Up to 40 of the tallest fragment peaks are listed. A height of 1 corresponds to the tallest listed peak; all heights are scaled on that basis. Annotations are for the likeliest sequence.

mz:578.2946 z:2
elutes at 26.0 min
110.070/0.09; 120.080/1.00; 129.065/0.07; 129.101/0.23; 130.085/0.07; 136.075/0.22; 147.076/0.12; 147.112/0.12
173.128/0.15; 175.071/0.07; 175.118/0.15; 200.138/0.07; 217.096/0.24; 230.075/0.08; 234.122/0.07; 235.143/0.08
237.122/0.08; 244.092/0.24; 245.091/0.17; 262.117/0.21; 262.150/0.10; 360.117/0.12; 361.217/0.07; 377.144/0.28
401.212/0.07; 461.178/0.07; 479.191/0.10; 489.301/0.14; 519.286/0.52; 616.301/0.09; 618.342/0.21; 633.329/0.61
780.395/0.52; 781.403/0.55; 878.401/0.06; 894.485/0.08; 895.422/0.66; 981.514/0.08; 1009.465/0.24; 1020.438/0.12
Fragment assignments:
  147.112 y1
  489.301 y4
  618.342 y5
  781.403 y6
  894.485 y7
  981.514 y8
  175.071 b2
  1009.465 b9
  129.101 y1-H2O
  130.085 y1-NH3
  244.092 b3-H2O
  147.076 a2
  136.075 imm. Y
Likeliest peptide: SSSLYETQIK (very high, 99%)
PTMs: none
Formula: C50H82N12O19
Matched intensity: 29%
Bonds covered: 6 of 9
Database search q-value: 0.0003
Species: Flavobacterium johnsoniae
Measured neutral mass: 1154.575 Da
Order not shown by the fragments: T7-I9
Another precursor seems to contribute: FNDFNGTVSR [z=2] - y1 175.118, b2 262.117, y2 262.150, y3 361.217, b3 377.144, y5 519.286, y6 633.329, y7 780.395, y8 895.422

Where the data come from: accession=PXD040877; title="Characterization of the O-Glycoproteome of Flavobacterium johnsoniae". In terms of species, the sample is from Flavobacterium johnsoniae UW101. Sample conditions: strain: UW101; material: soluble fraction; extract: SDS-PAGE gel bands, trypsin digest. The proteins were cleaved with trypsin. These spectra were measured on Orbitrap Fusion Lumos.